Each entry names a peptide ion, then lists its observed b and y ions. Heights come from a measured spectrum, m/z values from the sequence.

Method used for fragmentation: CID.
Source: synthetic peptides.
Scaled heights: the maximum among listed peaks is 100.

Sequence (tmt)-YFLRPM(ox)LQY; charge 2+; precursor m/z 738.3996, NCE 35
310.140; 4 y2+
393.234; 33 b1+
405.247; 7 b4++
423.224; 4 y3+
453.774; 2 b5++
468.752; 2 y7++
527.291; 11 b6++
540.302; 30 b2+
542.286; 2 y8++
570.259; 17 y4+
583.833; 17 b7++
647.863; 100 b8++
653.386; 32 b3+
667.312; 30 y5+
809.487; 50 b4+
823.413; 13 y6+
906.540; 1 b5+
936.497; 19 y7+
1053.575; 2 b6+
1083.566; 39 y8+
1166.659; 5 b7+

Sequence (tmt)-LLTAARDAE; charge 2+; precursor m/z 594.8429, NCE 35
219.098; 1 y2+
316.654; 2 y6++
343.254; 21 b1+
423.719; 1 y8++
428.284; 20 b6++
456.338; 18 b2+
485.798; 100 b7++
490.226; 4 y4+
521.316; 27 b8++
557.386; 15 b3+
561.263; 7 y5+
628.423; 17 b4+
632.300; 9 y6+
699.460; 18 b5+
733.348; 23 y7+
846.432; 38 y8+

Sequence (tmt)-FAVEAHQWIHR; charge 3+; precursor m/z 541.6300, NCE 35
175.119; 1 y1+
312.178; 1 y2+
425.262; 3 y3+
438.733; 5 y6++
442.745; 4 b6++
448.276; 100 b2+
474.252; 10 y7++
506.774; 8 b7++
599.814; 4 b8++
611.341; 8 y4+
656.356; 4 b9++
676.387; 9 b4+
724.885; 3 b10++
739.400; 7 y5+
747.424; 8 b5+
884.483; 1 b6+

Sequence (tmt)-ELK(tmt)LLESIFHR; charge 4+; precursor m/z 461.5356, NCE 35
156.593; 2 y2++
175.119; 22 y1+
230.127; 16 y3++
286.669; 8 y4++
312.178; 23 y2+
330.185; 28 y5++
359.213; 2 b1+
394.706; 7 y6++
415.281; 44 b3++
451.248; 5 y7++
471.823; 79 b4++
472.297; 57 b2+
495.643; 1 y10+++
507.790; 2 y8++
528.365; 59 b5++
557.008; 8 b10+++
572.330; 15 y4+
592.886; 97 b6++
636.402; 100 b7++
659.362; 27 y5+
692.944; 24 b8++
766.479; 5 b9++
788.405; 10 y6+

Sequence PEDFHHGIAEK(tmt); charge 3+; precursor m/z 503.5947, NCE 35
227.103; 11 b2+
288.681; 4 y3++
313.632; 3 b5++
342.130; 10 b3+
345.223; 2 y4++
373.734; 4 y5++
376.276; 69 y1+
382.162; 14 b6++
410.672; 38 b7++
442.264; 46 y6++
467.214; 69 b8++
489.198; 20 b4+
510.793; 7 y7++
567.254; 13 b10++
576.355; 78 y3+
584.327; 25 y8++
626.257; 20 b5+
641.841; 100 y9++
689.440; 14 y4+
706.362; 47 y10++
746.461; 31 y5+
763.316; 7 b6+
820.337; 3 b7+
883.520; 5 y6+
933.421; 2 b8+